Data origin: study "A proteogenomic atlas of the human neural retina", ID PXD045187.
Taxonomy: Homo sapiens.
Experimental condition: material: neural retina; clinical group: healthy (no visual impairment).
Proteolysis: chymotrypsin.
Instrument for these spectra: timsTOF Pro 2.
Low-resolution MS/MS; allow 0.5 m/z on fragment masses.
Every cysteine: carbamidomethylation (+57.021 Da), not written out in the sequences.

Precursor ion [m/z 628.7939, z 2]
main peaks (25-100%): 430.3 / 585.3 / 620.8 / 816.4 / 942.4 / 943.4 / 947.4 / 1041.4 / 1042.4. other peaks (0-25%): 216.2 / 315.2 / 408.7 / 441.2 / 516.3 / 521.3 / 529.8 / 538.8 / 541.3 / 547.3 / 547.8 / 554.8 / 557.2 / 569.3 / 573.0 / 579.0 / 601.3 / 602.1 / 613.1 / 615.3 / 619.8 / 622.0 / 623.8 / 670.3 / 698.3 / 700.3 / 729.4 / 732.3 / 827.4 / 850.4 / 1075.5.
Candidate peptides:
1. SKVDEEQMKY (prob. 99%)
Modified residues: none
Mass error: -1.8 ppm
Matched intensity: 66%
Protein: X-ray repair cross-complementing protein 5 (XRCC5, P13010)
Observed mass: 1255.573 Da
Order not fixed by the main ion series: none
Labelled peaks:
mz,ion
1041.4,y8
942.4,y7
947.4,b8
1042.4,y8 isotope
585.3,y9^2+
816.4,b7
943.4,y7 isotope
430.3,b4
441.2,y3
827.4,y6
698.3,y5
216.2,b2
315.2,b3
670.3,b6-H2O
408.7,b7^2+
619.8,precursor-H2O^2+
521.3,y8^2+
569.3,y4
1075.5,b9
541.3,b5-H2O